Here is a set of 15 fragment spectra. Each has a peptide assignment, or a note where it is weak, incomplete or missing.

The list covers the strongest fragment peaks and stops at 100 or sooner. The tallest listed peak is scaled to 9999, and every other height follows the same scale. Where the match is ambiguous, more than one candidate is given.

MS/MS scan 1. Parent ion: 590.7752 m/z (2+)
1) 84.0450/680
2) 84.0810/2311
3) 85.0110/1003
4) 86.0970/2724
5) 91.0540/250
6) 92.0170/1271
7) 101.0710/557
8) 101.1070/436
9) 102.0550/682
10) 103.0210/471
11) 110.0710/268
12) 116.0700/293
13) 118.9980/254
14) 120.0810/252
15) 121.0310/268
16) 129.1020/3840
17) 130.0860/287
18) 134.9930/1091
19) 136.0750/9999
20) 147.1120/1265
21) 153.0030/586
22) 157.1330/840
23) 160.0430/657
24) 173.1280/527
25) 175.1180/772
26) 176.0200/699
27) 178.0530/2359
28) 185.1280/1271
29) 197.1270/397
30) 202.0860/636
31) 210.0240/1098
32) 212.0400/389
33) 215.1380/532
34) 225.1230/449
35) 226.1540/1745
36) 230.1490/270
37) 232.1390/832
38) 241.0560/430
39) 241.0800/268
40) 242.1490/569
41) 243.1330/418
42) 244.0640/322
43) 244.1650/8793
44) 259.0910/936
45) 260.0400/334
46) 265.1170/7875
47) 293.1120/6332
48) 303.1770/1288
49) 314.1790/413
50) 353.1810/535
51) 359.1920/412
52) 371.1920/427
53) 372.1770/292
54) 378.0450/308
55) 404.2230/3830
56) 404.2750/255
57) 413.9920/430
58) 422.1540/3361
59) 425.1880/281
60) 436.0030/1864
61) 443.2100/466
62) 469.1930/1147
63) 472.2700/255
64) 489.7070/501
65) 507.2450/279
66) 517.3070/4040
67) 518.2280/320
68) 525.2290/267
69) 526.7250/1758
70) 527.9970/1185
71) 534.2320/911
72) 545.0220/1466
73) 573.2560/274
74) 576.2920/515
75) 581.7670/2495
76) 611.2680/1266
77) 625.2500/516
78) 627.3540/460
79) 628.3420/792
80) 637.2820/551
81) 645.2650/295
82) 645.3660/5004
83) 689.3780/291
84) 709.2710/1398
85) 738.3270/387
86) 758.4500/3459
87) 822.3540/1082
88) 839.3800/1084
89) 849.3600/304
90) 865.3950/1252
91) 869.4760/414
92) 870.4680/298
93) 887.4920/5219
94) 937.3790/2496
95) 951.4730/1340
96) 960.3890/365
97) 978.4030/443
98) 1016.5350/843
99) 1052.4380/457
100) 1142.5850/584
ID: LAEEIDIDPK with a calcium ion in place of two protons (+37.947 Da) (unlocalised)
Confidence: highly likely, 90%
Identified fragments: Imm-E-H2O (84.0450); Imm-K-NH3 (84.0810); Imm-L/I (86.0970); Imm-K (101.1070); Imm-E (102.0550); y1-H2O (129.1020); y1-NH3 (130.0860); y1 (147.1120); a2 (157.1330); b2 (185.1280); y2-H2O (226.1540); y2 (244.1650); y3 (359.1920); internal-EEI (372.1770); y7-H2O^2+ (425.1880); b4 (443.2100); y4 (472.2700); y8-H2O^2+ (489.7070); y9-H2O^2+ (525.2290); y9^2+ (534.2320); p-H2O^2+ (581.7670); y5 (625.2500); b6 (709.2710); y6 (738.3270); b7 (822.3540); y7-H2O (849.3600); b8 (937.3790); y8-H2O (978.4030)

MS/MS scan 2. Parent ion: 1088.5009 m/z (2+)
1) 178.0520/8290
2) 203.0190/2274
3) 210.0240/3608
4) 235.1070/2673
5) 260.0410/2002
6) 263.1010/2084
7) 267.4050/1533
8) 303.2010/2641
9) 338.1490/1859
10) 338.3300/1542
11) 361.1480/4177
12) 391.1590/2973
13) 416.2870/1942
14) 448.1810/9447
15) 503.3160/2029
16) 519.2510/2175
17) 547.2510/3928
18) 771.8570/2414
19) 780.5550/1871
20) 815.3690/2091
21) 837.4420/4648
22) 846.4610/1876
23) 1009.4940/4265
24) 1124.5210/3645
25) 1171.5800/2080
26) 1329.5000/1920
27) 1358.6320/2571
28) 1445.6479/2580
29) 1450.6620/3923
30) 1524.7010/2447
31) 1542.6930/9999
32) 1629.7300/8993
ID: DFQGVSPSSFDGN[Deamidated]GNYSIGVK
Confidence: almost certain, 98%
Identified fragments: a2 (235.1070); b2 (263.1010); y3 (303.2010); b3 (391.1590); y4 (416.2870); b4 (448.1810); y5 (503.3160); a5 (519.2510); b5 (547.2510); y15^2+ (771.8570); y16^2+ (815.3690); y8 (837.4420); y10 (1009.4940); y11 (1124.5210); y14 (1445.6479); y15-H2O (1524.7010); y15 (1542.6930); y16 (1629.7300)

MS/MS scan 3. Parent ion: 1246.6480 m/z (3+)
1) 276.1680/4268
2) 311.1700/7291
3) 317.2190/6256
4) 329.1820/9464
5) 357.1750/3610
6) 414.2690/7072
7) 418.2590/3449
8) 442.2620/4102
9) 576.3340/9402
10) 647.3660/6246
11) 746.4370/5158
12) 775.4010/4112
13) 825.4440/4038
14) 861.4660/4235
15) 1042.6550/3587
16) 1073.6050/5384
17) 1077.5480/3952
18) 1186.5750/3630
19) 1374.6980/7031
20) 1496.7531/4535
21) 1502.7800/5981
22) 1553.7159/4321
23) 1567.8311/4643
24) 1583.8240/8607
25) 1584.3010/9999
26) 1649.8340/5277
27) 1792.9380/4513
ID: LTNIEGFEPNQKLVFDEIFKEGDLVDVAGTTIGK via the M+1 peak
Confidence: about even, 45%
Competing matches: LTNIEGFEPN[Deamidated]QKLVFDEIFKEGDLVDVAGTTIGK (less likely, 35%); LTNIEGFEPNQ[Deamidated]KLVFDEIFKEGDLVDVAGTTIGK (less likely, 10%)
A deamidated peptide is hard to tell from a heavier isotope of the unmodified one.
Identified fragments (best match): internal-FK (276.1680); b3-H2O (311.1700); y3 (317.2190); b3 (329.1820); internal-NIE (357.1750); a4 (414.2690); y4 (418.2590); b4 (442.2620); y6 (576.3340); y7 (647.3660); y8 (746.4370); b7 (775.4010); y16^2+ (825.4440); y9 (861.4660); y11 (1073.6050); y20^2+ (1077.5480); y14 (1374.6980); y15 (1502.7800); b14 (1583.8240)

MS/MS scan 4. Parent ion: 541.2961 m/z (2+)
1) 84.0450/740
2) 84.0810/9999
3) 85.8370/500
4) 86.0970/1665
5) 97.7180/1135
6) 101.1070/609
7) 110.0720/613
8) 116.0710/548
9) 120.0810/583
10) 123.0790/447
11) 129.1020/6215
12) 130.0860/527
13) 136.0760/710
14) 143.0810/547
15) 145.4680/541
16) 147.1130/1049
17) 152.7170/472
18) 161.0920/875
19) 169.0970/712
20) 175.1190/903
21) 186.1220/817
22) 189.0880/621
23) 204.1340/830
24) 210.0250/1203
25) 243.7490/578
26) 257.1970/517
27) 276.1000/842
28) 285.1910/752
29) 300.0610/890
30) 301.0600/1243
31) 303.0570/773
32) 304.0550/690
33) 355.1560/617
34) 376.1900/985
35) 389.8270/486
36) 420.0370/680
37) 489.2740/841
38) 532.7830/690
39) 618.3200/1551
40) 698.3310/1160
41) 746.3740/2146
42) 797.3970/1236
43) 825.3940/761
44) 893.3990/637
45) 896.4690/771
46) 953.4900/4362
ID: KGVVTLEEGK with a sodium ion in place of a proton (+21.982 Da); the site is not settled
Confidence: highly likely, 90%
Identified fragments: Imm-E-H2O (84.0450); Imm-K-NH3 (84.0810); Imm-L/I (86.0970); a1 (101.1070); y1-H2O (129.1020); y1-NH3 (130.0860); y1 (147.1130); b2-NH3 (169.0970); b2 (186.1220); y2 (204.1340); a3 (257.1970); b3 (285.1910); y3 (355.1560); p-NH3^2+ (532.7830); y6 (698.3310); y7 (797.3970); y8 (896.4690); y9 (953.4900)

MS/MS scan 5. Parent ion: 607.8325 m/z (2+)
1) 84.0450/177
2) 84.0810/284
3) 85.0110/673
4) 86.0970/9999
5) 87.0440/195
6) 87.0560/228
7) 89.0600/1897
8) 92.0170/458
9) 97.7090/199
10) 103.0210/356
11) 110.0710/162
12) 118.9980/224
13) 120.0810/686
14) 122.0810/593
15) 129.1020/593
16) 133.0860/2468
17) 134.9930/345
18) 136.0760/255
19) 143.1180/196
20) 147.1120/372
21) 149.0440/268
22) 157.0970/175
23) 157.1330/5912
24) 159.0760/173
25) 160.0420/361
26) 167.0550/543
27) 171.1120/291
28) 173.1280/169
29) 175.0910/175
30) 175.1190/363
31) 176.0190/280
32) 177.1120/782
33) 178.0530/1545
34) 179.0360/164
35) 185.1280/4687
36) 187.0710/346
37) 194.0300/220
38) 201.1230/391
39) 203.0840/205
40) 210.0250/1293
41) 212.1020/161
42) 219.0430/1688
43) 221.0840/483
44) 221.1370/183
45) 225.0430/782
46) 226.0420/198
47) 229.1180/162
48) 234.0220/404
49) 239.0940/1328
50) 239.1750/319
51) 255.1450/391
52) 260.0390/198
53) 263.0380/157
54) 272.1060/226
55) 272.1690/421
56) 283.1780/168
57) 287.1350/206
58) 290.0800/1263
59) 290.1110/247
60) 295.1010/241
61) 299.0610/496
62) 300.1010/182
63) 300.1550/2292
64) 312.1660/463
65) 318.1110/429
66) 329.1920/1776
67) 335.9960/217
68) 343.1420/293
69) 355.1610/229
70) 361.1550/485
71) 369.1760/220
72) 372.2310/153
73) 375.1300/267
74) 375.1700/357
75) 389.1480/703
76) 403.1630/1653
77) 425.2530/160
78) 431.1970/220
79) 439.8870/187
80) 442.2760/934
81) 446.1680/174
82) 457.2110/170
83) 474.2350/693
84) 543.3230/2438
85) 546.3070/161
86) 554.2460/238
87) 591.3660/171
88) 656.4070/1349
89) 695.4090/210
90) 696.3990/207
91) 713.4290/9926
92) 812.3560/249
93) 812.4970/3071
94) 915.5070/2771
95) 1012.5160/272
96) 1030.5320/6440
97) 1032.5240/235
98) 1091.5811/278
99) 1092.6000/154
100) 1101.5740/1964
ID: LADCVGLTLGPR
Confidence: almost certain, 99%
Identified fragments: Imm-L/I (86.0970); internal-VG-CO (129.1020); internal-GL-CO (143.1180); internal-VG (157.0970); a2 (157.1330); internal-AD-CO (159.0760); internal-GL (171.1120); internal-CV-CO (175.0910); y1 (175.1190); b2 (185.1280); internal-AD (187.0710); internal-CV (203.0840); internal-DC (219.0430); y2-NH3 (255.1450); y2 (272.1690); internal-ADC (290.0800); b3 (300.1550); y3-NH3 (312.1660); internal-DCV (318.1110); y3 (329.1920); internal-DCVG (375.1300); a4 (375.1700); internal-ADCV (389.1480); b4 (403.1630); y4-NH3 (425.2530); y4 (442.2760); y5 (543.3230); y6 (656.4070); y7-NH3 (696.3990); y7 (713.4290); y8 (812.4970); y9 (915.5070); y10-H2O (1012.5160); y10 (1030.5320); y11 (1101.5740)

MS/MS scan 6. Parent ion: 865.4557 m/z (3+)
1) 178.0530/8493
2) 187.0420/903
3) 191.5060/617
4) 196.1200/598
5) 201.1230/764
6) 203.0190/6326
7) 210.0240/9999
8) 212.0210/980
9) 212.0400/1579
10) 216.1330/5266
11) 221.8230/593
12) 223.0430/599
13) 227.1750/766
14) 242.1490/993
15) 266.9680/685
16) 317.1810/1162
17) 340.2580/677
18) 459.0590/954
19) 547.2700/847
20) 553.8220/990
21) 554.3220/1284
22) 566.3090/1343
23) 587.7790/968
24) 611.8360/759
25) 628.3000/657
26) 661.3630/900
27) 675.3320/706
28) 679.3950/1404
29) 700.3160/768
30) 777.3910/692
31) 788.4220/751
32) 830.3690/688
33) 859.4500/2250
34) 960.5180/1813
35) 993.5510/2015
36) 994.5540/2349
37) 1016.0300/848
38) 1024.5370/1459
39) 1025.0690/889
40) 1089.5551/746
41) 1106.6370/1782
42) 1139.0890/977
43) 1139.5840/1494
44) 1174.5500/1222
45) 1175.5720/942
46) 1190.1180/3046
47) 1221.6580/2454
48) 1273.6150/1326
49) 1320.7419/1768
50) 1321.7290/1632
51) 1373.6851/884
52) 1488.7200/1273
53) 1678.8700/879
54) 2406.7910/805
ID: no reliable match

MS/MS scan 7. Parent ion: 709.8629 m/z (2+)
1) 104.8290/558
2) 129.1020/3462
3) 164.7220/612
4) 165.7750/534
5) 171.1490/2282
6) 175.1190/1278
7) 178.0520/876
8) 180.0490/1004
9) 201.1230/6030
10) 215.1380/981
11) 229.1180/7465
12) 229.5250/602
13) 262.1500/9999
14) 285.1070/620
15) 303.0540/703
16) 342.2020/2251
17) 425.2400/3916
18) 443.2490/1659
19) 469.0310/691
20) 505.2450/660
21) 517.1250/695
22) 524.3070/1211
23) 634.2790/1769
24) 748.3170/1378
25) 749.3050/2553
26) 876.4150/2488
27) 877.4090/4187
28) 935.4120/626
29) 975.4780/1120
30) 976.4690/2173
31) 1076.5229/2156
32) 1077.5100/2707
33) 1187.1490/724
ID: DIITVKDEQN[Deamidated]SR
Confidence: highly likely, 95%
Identified fragments: y1 (175.1190); a2 (201.1230); internal-IT (215.1380); b2 (229.1180); y2 (262.1500); b3 (342.2020); b4-H2O (425.2400); b4 (443.2490); b5-H2O (524.3070); y5 (634.2790); y6 (749.3050); y8 (976.4690); y9 (1077.5100)

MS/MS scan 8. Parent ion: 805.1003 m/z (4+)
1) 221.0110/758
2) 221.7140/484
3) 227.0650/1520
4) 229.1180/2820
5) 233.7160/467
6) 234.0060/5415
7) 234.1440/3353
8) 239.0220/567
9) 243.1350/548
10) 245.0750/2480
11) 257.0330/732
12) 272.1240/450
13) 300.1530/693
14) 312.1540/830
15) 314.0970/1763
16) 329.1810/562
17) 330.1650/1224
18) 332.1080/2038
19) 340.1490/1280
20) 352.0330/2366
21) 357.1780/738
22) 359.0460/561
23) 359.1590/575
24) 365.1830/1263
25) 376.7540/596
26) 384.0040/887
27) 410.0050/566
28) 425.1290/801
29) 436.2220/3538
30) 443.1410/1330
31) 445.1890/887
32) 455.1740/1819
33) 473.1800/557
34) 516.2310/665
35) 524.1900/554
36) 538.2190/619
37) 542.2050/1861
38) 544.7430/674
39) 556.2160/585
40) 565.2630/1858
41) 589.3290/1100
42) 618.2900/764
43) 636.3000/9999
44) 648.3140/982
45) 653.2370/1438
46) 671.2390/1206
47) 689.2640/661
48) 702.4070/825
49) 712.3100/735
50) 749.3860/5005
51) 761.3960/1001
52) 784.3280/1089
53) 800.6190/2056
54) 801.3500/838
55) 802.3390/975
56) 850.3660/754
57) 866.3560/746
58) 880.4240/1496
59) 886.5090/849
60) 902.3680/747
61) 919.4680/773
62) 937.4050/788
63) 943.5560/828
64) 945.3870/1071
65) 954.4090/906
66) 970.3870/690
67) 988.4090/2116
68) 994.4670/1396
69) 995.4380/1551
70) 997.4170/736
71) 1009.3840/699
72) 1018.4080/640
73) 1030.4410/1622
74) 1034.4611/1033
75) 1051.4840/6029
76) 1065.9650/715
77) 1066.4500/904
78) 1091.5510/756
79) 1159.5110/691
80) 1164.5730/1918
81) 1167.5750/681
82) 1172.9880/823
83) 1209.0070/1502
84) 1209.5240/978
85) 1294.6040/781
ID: EVEDSELADVAAVSAGNNDEIGNMIAEAMSK with a calcium ion in place of two protons (+37.947 Da) (unlocalised)
Confidence: highly likely, 90%
Identified fragments: internal-ED-H2O (227.0650); b2 (229.1180); y2 (234.1440); internal-EL (243.1350); internal-ED (245.0750); internal-AEA (272.1240); internal-LAD (300.1530); internal-EDS-H2O (314.0970); internal-AAVS (329.1810); a3 (330.1650); internal-EDS (332.1080); b3-H2O (340.1490); internal-ADVA (357.1780); y3 (365.1830); y4 (436.2220); internal-DSEL (445.1890); b4-H2O (455.1740); b5-H2O (542.2050); y5 (565.2630); y6-H2O (618.2900); y6 (636.3000); b6 (689.2640); y7 (749.3860); b7-H2O (784.3280); b7 (802.3390); y16^2+ (866.3560); y8 (880.4240); y18^2+ (945.3870); b9-H2O (970.3870); b9 (988.4090); y9 (994.4670); y20^2+ (1030.4410); y10-NH3 (1034.4611); y10 (1051.4840); y21^2+ (1065.9650); y11 (1164.5730)

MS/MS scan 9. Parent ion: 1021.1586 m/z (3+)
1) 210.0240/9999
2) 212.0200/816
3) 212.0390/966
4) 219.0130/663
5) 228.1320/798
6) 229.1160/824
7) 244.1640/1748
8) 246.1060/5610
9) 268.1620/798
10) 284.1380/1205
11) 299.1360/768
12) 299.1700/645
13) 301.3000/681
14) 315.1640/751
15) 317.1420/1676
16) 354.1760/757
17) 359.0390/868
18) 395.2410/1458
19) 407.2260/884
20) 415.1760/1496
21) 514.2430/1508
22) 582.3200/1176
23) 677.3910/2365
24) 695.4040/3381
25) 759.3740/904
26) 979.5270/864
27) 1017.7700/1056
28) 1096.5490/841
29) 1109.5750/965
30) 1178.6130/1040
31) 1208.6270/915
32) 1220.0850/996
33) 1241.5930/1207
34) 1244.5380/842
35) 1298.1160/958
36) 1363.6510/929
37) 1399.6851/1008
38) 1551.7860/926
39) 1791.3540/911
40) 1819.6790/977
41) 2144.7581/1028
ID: EGKGPILPWMVVEDDESSLRQDLMASGT via the M+1 peak
Confidence: highly likely, 90%
Identified fragments: y3-H2O (246.1060); internal-GPI (268.1620); b3 (315.1640); y4-H2O (317.1420); b4-H2O (354.1760); internal-PWM (415.1760); internal-PWMV (514.2430); b6 (582.3200); b7-H2O (677.3910); b7 (695.4040); b10 (1109.5750); b22^2+ (1241.5930); b24^2+ (1363.6510); b14 (1551.7860)

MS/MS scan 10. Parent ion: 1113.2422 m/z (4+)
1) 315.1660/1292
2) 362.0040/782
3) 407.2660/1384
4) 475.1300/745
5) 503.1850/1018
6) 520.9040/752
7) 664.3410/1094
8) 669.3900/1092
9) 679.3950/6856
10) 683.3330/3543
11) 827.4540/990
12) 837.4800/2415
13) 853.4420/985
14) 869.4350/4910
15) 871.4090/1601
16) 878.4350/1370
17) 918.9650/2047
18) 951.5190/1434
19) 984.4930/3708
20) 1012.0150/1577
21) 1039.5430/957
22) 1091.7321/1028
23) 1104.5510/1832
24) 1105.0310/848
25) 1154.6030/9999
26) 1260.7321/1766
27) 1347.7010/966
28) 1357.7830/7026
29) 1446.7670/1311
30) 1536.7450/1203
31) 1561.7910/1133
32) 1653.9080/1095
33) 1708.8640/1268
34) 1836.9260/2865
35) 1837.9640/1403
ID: SNWDDEDVDENEIKDSWEDDDDEPAQPPVINPAPEKAPK via the M+1 peak
Confidence: about even, 55%
Identified fragments: internal-PPVI (407.2660); internal-DDED (475.1300); b4 (503.1850); y6 (669.3900); y13^2+ (679.3950); y16^2+ (827.4540); y8 (837.4800); y9 (951.5190); y12 (1260.7321); y13 (1357.7830); y16 (1653.9080)

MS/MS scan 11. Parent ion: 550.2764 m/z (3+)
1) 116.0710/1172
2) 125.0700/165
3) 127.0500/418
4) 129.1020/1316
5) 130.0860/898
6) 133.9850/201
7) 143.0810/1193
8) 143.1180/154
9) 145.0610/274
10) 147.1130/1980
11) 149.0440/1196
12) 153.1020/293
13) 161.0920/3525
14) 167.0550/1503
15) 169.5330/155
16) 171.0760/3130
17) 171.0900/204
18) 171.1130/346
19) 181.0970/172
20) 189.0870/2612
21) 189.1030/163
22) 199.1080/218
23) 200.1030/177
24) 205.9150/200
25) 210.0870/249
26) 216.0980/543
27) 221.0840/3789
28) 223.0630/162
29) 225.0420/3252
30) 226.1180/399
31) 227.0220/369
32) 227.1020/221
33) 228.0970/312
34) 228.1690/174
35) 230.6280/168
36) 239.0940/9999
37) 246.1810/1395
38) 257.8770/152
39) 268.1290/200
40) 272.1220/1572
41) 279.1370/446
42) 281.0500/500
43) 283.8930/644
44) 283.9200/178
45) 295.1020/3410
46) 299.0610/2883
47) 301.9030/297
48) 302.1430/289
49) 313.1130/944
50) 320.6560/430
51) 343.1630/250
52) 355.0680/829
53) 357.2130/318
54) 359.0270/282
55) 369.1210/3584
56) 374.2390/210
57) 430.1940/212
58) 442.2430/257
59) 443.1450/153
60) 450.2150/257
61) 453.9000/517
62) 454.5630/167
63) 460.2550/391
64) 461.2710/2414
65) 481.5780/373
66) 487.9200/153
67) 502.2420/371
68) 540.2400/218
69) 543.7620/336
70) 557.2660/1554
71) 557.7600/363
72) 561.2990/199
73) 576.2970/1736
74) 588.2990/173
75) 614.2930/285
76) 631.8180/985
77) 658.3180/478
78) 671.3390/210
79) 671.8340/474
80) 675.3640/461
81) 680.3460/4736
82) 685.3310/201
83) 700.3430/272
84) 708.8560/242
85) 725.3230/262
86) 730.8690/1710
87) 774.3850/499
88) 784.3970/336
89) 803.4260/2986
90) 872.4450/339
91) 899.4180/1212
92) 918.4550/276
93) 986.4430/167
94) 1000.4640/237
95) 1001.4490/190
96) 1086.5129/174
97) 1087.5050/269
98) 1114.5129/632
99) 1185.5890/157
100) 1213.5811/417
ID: TSTPSTRN[Deamidated]GAVDSQVK
Confidence: almost certain, 98%
Identified fragments: y1-H2O (129.1020); y1-NH3 (130.0860); y1 (147.1130); a2 (161.0920); b2-H2O (171.0760); b2 (189.0870); y2-H2O (228.1690); y2 (246.1810); b3-H2O (272.1220); internal-N[Deamidated]GAV (343.1630); y3-NH3 (357.2130); y3 (374.2390); internal-VDSQ (430.1940); internal-PSTR (442.2430); y13^3+ (453.9000); y4 (461.2710); internal-PSTRN[Deamidated] (557.2660); y5 (576.2970); y11^2+ (588.2990); y12^2+ (631.8180); y13-H2O^2+ (671.3390); y13-NH3^2+ (671.8340); y6 (675.3640); y13^2+ (680.3460); y14^2+ (730.8690); y15^2+ (774.3850); y8 (803.4260); y9 (918.4550)

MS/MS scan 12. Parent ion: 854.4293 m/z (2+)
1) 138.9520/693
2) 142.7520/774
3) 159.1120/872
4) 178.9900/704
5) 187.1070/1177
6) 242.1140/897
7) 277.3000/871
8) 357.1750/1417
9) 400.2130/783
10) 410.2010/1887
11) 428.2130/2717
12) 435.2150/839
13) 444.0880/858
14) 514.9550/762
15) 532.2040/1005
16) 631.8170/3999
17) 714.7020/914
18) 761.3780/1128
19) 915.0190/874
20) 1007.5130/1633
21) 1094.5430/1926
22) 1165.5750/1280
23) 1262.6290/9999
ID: SVTSAPASGTSSSSKTPR
Confidence: highly likely, 90%
Identified fragments: a2 (159.1120); b2 (187.1070); b4-H2O (357.1750); b5-H2O (428.2130); y13^2+ (631.8170); y16^2+ (761.3780); y10 (1007.5130); y11 (1094.5430); y12 (1165.5750); y13 (1262.6290)

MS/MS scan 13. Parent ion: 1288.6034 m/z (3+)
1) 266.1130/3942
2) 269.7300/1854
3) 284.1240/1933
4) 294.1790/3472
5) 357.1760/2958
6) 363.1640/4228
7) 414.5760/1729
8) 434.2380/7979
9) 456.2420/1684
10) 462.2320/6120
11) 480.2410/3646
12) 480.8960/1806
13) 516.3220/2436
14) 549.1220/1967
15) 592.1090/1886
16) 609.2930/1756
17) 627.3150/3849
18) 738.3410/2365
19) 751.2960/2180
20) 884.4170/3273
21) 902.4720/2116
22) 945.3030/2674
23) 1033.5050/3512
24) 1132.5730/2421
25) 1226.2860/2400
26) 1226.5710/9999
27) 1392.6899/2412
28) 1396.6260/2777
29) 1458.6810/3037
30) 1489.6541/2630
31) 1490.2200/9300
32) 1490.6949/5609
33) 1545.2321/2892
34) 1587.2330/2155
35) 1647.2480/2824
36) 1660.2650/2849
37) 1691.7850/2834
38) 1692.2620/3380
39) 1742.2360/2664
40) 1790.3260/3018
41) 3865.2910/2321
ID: EGPPVFEQPEMTYEKLMEYGNM[Oxidation]LVMEQENVKR via the M+2 peak
Confidence: about even, 45%
Competing matches: EGPPVFEQPEMTYEKLMEYGN[Deamidated]M[Oxidation]LVMEQENVKR via the M+1 peak (less likely, 30%); EGPPVFEQPEMTYEKLM[Oxidation]EYGNMLVMEQENVKR via the M+2 peak (less likely, 10%); EGPPVFEQPEM[Oxidation]TYEKLMEYGNMLVMEQENVKR via the M+2 peak (less likely, 5%)
Identified fragments (best match): b3-H2O (266.1130); b3 (284.1240); internal-PPV (294.1790); b4-H2O (363.1640); b5-H2O (462.2320); b5 (480.2410); y4 (516.3220); b6-H2O (609.2930); b6 (627.3150); b7-H2O (738.3410); internal-PEMTYE (751.2960); b8 (884.4170); y7 (902.4720); y8 (1033.5050); y9 (1132.5730); y11 (1392.6899); y25-NH3^2+ (1545.2321); y27^2+ (1691.7850)

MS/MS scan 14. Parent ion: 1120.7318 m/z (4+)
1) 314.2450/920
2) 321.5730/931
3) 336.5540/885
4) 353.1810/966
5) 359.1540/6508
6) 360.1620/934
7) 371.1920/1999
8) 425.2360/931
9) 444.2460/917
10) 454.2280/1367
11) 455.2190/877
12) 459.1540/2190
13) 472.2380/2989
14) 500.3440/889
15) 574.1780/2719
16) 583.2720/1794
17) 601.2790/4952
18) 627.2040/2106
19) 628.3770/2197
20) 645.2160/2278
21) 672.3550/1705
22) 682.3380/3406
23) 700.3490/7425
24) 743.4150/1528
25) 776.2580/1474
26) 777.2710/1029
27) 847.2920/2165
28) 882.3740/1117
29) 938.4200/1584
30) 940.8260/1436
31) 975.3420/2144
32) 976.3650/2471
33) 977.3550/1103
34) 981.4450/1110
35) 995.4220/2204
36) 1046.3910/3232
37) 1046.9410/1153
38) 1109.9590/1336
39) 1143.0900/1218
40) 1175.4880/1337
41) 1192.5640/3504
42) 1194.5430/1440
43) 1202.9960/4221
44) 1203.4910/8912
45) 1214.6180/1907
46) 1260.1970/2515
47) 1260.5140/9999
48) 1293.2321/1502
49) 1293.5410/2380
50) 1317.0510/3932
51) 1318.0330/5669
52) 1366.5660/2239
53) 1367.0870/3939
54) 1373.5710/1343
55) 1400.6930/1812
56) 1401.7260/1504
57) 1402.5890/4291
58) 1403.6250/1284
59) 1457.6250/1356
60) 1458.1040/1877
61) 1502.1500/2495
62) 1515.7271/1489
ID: TEQLEVPDMDDAMAQAVDIGENDDDEDDADVEKDDEKVPR via the M+3 peak
Confidence: highly likely, 90%
Identified fragments: internal-EQL-H2O (353.1810); b3 (359.1540); internal-EQL (371.1920); a4 (444.2460); b4-H2O (454.2280); b4-NH3 (455.2190); internal-PDMD (459.1540); b4 (472.2380); internal-PDMDD (574.1780); b5-H2O (583.2720); b5 (601.2790); y5 (628.3770); internal-PDMDDA (645.2160); a6 (672.3550); b6-H2O (682.3380); b6 (700.3490); y6 (743.4150); y17^2+ (995.4220); y19^2+ (1109.9590); y21^2+ (1202.9960); y21^2+ isotope (1203.4910); y10 (1214.6180); y23^2+ (1317.0510); y24^2+ (1366.5660); y37^3+ (1373.5710); y12 (1400.6930); b38^3+ (1402.5890); y26-NH3^2+ (1457.6250); y13 (1515.7271)

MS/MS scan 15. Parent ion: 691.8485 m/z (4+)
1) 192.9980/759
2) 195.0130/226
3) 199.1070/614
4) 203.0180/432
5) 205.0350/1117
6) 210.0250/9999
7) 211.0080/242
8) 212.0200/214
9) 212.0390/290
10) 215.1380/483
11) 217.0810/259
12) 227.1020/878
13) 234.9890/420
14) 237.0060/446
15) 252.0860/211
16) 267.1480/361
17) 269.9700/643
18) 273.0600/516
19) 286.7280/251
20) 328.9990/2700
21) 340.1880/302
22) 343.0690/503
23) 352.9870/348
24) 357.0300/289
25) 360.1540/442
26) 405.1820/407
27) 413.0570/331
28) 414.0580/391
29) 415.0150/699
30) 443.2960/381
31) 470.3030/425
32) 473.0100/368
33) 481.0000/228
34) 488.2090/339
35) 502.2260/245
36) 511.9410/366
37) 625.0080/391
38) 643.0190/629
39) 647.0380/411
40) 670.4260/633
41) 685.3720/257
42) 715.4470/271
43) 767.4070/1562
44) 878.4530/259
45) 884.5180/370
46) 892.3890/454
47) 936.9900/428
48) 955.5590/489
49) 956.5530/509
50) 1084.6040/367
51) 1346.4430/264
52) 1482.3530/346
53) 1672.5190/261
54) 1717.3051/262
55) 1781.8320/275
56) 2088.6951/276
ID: TLCSPFDQPELPEGTLCFASGKPAKK
Confidence: highly likely, 90%
Identified fragments: b2 (215.1380); b4 (405.1820); y4 (443.2960); b5 (502.2260); y15^3+ (511.9410); y18^3+ (625.0080); y7 (715.4470); y15^2+ (767.4070); b8 (892.3890); y18^2+ (936.9900)

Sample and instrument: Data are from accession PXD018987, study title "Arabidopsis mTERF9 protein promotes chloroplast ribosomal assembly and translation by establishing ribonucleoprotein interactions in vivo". Sample from Arabidopsis thaliana. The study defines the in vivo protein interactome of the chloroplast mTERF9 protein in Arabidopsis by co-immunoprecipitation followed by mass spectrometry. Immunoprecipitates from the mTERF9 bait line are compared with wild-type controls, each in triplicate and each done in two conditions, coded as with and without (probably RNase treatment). Digestion was done with trypsin. Instrument of acquisition: Q Exactive.